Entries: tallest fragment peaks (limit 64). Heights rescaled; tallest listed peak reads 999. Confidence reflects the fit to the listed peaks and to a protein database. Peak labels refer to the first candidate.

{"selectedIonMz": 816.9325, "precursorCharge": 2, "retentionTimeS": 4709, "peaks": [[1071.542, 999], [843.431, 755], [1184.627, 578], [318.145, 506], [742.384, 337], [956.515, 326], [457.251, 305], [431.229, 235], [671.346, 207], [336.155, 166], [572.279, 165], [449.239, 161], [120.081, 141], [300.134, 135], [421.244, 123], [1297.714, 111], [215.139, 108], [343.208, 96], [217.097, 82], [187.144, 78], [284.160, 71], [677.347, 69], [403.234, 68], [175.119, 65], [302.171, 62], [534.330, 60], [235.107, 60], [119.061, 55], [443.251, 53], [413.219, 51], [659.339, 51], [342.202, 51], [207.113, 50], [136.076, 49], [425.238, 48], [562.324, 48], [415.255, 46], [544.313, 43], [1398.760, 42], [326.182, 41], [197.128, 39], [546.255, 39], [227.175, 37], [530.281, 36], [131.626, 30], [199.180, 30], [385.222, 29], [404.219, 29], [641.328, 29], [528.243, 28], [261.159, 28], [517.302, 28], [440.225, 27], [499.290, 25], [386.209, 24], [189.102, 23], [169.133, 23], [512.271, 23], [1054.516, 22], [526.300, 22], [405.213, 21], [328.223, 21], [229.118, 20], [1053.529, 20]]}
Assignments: immonium F (120.081); y(1) (175.119); TL-CO internal (187.144); TL-H2O internal (197.128); LI-CO internal (199.180); a(2) (207.113); TL internal (215.139); b(2)-H2O (217.097); LI internal (227.175); ID internal (229.118); b(2) (235.107); STL-H2O internal (284.160); STL internal (302.171); b(3)-H2O (318.145); y(3)-NH3 (326.182); TLI internal (328.223); b(3) (336.155); LID internal (342.202); y(3) (343.208); STLI internal (415.255); a(4) (421.244); b(4)-H2O (431.229); y(4)-NH3 (440.225); TLID internal (443.251); b(4) (449.239); y(4) (457.251); a(5) (534.330); b(5)-H2O (544.313); b(5) (562.324); y(5) (572.279); b(6)-H2O (659.339); y(6) (671.346); b(6) (677.347); y(7) (742.384); y(8) (843.431); y(9) (956.515); y(10)-H2O (1053.529); y(10)-NH3 (1054.516); y(10) (1071.542); y(11) (1184.627); y(12) (1297.714); y(13) (1398.760)
Top candidate: FSTLIDITAVDNPAR - 0.99
Mods: none; Formula: C72H117N19O24; Monoisotopic mass: 1631.8519 Da; Mass error: -0.9 ppm; Matched intensity: 89%; Backbone bonds with an ion: 12 of 14; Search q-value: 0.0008; Measured neutral mass: 1631.850 Da

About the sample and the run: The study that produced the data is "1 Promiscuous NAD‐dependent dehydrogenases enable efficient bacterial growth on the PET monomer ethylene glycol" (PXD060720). The sample derives from Paracoccus denitrificans SD1. The sample: material: cells. The digest was prepared with trypsin. The peptide ions were fragmented by HCD; the mass spectrometer was Orbitrap Exploris 480.